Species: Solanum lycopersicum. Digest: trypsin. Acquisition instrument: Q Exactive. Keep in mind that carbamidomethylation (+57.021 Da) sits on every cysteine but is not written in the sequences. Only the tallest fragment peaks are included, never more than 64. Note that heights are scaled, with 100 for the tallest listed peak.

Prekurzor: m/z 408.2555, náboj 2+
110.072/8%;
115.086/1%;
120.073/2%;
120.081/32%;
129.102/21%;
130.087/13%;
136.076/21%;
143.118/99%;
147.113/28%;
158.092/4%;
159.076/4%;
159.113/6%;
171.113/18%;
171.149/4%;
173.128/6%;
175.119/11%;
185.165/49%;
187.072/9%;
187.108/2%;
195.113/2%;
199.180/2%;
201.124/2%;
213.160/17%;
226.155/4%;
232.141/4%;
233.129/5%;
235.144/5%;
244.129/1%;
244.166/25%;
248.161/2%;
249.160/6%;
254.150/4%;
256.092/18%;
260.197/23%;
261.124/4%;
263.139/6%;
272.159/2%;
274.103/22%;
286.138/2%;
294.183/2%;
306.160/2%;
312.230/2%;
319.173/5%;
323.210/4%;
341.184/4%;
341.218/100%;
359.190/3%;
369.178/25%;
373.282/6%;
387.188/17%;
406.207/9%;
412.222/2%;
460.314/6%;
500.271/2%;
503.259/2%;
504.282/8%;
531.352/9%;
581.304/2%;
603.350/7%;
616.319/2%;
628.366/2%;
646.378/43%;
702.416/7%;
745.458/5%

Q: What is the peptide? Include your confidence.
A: IVVYPPK 0.99

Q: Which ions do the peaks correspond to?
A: 129.10 (y1-H2O); 130.09 (y1-NH3); 136.08 (Imm-Y); 147.11 (y1); 185.17 (a2); 213.16 (b2); 226.16 (y2-H2O); 244.13 (y4-NH3(2+)); 244.17 (y2); 312.23 (b3); 323.21 (y3-H2O); 341.22 (y3); 504.28 (y4); 603.35 (y5); 702.42 (y6)

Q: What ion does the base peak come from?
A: Assignment for m/z 341.218: y3, i.e. the last 3 residues (PPK), charge 1+.

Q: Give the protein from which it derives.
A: glutamate synthase (NADH) (LOC101254281, A0A3Q7FKX4), residues 1473 to 1479.

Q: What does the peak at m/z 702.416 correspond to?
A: m/z 702.416 is assigned as y6, that is, the last 6 residues (VVYPPK), charge 1+.